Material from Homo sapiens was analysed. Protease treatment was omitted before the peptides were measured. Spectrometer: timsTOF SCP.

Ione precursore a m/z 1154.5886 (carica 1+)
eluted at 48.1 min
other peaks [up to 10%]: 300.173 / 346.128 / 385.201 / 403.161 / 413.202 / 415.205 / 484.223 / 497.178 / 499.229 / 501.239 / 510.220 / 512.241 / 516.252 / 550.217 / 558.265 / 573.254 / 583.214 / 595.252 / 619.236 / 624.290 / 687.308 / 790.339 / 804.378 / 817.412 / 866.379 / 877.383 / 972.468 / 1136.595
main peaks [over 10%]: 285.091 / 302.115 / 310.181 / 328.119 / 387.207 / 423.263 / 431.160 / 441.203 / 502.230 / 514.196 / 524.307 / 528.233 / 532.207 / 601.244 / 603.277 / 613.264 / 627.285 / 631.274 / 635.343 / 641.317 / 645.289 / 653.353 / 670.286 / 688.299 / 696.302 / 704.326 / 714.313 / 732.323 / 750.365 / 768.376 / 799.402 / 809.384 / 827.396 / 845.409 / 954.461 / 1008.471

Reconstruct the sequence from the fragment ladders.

Since the precursor at m/z 1154.5886 has charge 1+, its neutral mass is 1153.581 Da.

Starting from water plus a proton (19.018), the y series reads from the C-terminus:
y2 310.181: +291.163 = a gap (could be K + Y, in either order)
y3 423.263: +113.082 = L/I
y4 524.307: +101.044 = T
y5 653.353: +129.046 = E
y6 768.376: +115.023 = D
y7 954.461: +186.085 = W
Spacing between the final y ion and MH+: 200.13 = a gap (could be L/I + S, or T + V, in either order)

b ions in order from the N-terminus, measured from a proton (1.007):
b? 387.207: +386.200 = a gap that this step does not resolve
b? 502.230: +115.023 = D
b? 631.274: +129.044 = E
b? 732.323: +101.049 = T
b? 845.409: +113.086 = L/I
b? 1008.471: +163.062 = Y
From: last b ion; to: whole peptide (MH+ - H2O); difference: 128.11 = K

Partial sequence: [gap 200.13]WDETLYK. Leu and Ile weigh the same, so both are written L.

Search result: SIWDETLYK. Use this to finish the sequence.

200.13 = SI (calculated 200.116)
The whole peptide comes to 1153.566 Da, against 1153.581 measured.

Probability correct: 99%
What each peak is: internal IW = 300.173 | internal WD = 302.115 | y2 = 310.181 | internal DET-H2O = 328.119 | internal DET = 346.128 | b3 = 387.207 | internal IWD = 415.205 | y3 = 423.263 | internal WDE = 431.160 | b4-H2O = 484.223 | b4 = 502.230 | y4 = 524.307 | internal WDET = 532.207 | a5 = 603.277 | b5-H2O = 613.264 | b5 = 631.274 | y5-H2O = 635.343 | y5 = 653.353 | a6 = 704.326 | b6-H2O = 714.313 | b6 = 732.323 | y6-H2O = 750.365 | y6 = 768.376 | a7 = 817.412 | b7-H2O = 827.396 | b7 = 845.409 | y7 = 954.461 | b8 = 1008.471